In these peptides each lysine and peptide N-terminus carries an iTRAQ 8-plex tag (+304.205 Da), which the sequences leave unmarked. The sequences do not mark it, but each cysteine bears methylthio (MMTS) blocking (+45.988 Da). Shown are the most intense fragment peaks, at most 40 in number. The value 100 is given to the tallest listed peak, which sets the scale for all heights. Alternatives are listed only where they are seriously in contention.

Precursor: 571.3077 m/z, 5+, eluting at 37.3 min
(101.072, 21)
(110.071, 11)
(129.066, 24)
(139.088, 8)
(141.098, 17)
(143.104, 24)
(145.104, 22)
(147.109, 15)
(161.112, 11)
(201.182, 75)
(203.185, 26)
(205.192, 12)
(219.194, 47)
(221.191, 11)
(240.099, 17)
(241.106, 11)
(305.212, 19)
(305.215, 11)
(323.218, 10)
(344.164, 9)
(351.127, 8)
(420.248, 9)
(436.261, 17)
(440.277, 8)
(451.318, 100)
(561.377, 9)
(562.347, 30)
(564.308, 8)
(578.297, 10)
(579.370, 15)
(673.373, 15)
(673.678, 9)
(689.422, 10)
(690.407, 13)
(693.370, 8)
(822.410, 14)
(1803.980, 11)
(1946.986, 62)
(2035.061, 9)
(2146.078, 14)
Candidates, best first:
1. MQEEVVRREEAAVDAQQQK (90%)
Molecular formula: C105[13C]14H202N36[15N]2O40S; Theoretical neutral mass: 2851.5072 Da; Matched intensity: 43%; Bond coverage: 8 of 18; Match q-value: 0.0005; Species: Homo sapiens; Measured neutral mass: 2851.502 Da; Residues whose order the peaks leave open: V5-A12, V13-D14, A15-Q16
Fragment ions:
* 451.318 = y(1)
* 579.370 = y(2)
* 436.261 = b(1)
* 564.308 = b(2)
* 822.410 = b(4)
* 578.297 = b(12)+++
* 1946.986 = b(14)
* 2146.078 = b(16)
* 562.347 = y(2)-NH3
* 689.422 = y(3)-H2O
* 690.407 = y(3)-NH3
* 101.072 = immonium Q
* 305.212 = whole tag

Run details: Derived from Homo sapiens. Enzyme used for proteolysis: trypsin. The spectra were recorded on TripleTOF 5600.